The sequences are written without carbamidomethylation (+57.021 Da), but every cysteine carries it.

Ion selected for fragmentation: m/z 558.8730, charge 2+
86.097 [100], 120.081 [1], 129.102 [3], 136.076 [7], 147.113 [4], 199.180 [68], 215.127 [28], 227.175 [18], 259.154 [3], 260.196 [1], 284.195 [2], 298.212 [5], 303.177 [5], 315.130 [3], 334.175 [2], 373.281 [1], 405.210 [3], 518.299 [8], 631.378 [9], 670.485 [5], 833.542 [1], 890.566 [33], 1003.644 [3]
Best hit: LLGYLALLIK
Confidence: 99%
Mods: none; Calculated monoisotopic mass: 1115.7318 Da; Precursor mass error: -0.3 ppm; Share of listed intensity explained: 85%; Backbone bonds with an ion: 8 of 9; Protein's organism: Pseudomonas putida; Order not shown by the fragments: L5-A6
Annotated peaks:
y1	147.11
y2	260.20
y3	373.28
y6	670.49
y7	833.54
y8	890.57
y9	1003.64
b2	227.18
b3	284.20
b6	631.38
y1-H2O	129.10
a2	199.18
internal-LAL	298.21
internal-LGY	334.18
internal-GYLA	405.21
Imm-L/I	86.10
Imm-Y	136.08

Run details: The biological material was derived from Pseudomonas putida KT2440. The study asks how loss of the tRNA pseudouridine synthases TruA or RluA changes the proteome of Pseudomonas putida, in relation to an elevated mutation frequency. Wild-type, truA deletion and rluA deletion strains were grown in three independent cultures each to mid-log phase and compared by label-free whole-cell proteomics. Conditions of this sample: strain: PaW85 (KT2440 isogenic); material: whole cells; genotype: truA deletion; medium: M9 glucose + casamino acids; time: mid-log phase. The protease here was trypsin. Source instrument: LTQ Orbitrap XL.